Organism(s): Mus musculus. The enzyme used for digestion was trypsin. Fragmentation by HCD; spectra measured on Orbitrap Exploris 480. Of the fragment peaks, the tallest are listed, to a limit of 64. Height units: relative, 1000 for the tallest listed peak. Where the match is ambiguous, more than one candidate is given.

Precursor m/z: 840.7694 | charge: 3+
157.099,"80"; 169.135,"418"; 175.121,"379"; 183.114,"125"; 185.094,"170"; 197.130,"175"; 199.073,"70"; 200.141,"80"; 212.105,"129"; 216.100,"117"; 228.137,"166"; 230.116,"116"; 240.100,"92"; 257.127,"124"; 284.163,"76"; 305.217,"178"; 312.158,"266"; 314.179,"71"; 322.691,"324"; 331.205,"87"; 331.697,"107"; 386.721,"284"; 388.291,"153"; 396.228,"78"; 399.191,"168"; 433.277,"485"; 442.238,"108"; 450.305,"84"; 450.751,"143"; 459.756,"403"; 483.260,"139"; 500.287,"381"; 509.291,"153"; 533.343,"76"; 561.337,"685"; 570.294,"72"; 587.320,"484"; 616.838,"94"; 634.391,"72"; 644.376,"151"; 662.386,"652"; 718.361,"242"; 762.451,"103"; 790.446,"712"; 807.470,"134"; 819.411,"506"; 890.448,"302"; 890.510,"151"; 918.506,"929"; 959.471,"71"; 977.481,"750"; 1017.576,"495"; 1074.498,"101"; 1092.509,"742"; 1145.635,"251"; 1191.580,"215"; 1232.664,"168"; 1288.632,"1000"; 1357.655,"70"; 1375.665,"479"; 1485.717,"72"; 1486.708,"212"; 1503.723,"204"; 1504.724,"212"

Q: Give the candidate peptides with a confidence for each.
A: (tmtpro)-QQTQQVQSPVDSATMSPVER
Chance of being right: 0.99

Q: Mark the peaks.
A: 157.10 (int SP-CO), 169.14 (int PV-CO), 175.12 (y1), 185.09 (int SP), 197.13 (int PV), 200.14 (int QV-CO), 212.11 (int QT-H2O), 216.10 (int QS), 228.14 (int QV), 230.12 (int QT), 257.13 (int QQ), 284.16 (int SPV), 305.22 (intact tag), 312.16 (int PVD), 399.19 (int SPVD), 433.28 (b1), 483.26 (y4-NH3), 500.29 (y4), 533.34 (a2), 561.34 (b2), 570.29 (y5-NH3), 587.32 (y5), 634.39 (a3), 644.38 (b3-H2O), 662.39 (b3), 718.36 (y6), 762.45 (a4), 790.45 (b4), 819.41 (y7), 890.45 (y8), 890.51 (a5), 918.51 (b5), 959.47 (y9-H2O), 977.48 (y9), 1017.58 (b6), 1074.50 (y10-H2O), 1092.51 (y10), 1145.64 (b7), 1191.58 (y11), 1232.66 (b8), 1288.63 (y12), 1357.66 (y13-H2O), 1375.67 (y13), 1485.72 (y14-H2O), 1486.71 (y14-NH3), 1503.72 (y14), 1504.72 (y14 13C)

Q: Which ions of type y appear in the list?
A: y1, y4, y5, y6, y7, y8, y9, y10, y11, y12, y13 and y14.

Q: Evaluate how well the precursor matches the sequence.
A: The error is +10.0 ppm relative to the theoretical m/z of 840.7610.